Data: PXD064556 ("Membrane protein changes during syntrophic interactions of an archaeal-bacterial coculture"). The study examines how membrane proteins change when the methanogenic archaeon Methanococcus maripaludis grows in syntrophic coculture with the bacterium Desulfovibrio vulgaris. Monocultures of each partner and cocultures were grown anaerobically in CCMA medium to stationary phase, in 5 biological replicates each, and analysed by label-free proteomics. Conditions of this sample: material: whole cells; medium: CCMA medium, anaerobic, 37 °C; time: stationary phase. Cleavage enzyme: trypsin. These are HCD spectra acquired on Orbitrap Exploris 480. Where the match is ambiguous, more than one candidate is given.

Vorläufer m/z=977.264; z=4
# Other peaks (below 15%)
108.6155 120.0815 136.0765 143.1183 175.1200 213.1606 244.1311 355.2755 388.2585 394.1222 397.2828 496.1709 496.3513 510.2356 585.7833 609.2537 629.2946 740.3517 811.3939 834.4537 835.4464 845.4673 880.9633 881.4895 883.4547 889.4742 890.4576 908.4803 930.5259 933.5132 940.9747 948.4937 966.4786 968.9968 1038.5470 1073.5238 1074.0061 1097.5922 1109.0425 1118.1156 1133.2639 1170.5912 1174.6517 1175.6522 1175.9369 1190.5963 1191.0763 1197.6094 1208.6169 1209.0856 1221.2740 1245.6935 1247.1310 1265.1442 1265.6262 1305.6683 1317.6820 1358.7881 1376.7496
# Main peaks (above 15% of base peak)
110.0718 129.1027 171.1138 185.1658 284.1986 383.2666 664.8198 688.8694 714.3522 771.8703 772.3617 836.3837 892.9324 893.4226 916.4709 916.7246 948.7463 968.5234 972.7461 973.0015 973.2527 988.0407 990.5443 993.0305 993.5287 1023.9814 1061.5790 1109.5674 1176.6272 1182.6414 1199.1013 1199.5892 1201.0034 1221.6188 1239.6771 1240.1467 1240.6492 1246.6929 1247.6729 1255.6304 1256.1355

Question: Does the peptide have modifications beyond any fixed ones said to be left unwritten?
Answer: No, none to report.

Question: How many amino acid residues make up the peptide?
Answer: Number of residues: 36.

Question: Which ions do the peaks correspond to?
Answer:
110.0718 immonium H
120.0815 immonium F
129.1027 y1-H2O+
244.1311 b2+
284.1986 int(VAL)
388.2585 y4+
510.2356 b4+
585.7833 b9++
629.2946 b10++
664.8198 b11++
688.8694 y14++
714.3522 b12++
771.8703 b13++
836.3837 b14++
845.4673 y17++
881.4895 y9+
892.9324 b15++
916.4709 y34++++
916.7246 y34++++ M+1
930.5259 y19++
948.4937 y35++++
948.7463 y35++++ M+1
966.4786 b16++
968.5234 y10+
972.7461 precursor-H2O++++
973.0015 precursor-NH3++++
973.2527 precursor-NH3++++ M+1
988.0407 y20++
1023.9814 b17++
1061.5790 y21++
1073.5238 b18++
1109.0425 b19++
1118.1156 y22++
1175.9369 y33+++
1182.6414 y12+
1209.0856 b21++
1221.6188 y34+++
1239.6771 y13+
1240.1467 y24++
1240.6492 y24++ M+1
1265.6262 b22++
1376.7496 y14+

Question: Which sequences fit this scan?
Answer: DKHEFERVESAVDEIFDVALSLHGTLSGEHGIGLAK
Probability correct: 90%
Could also be: -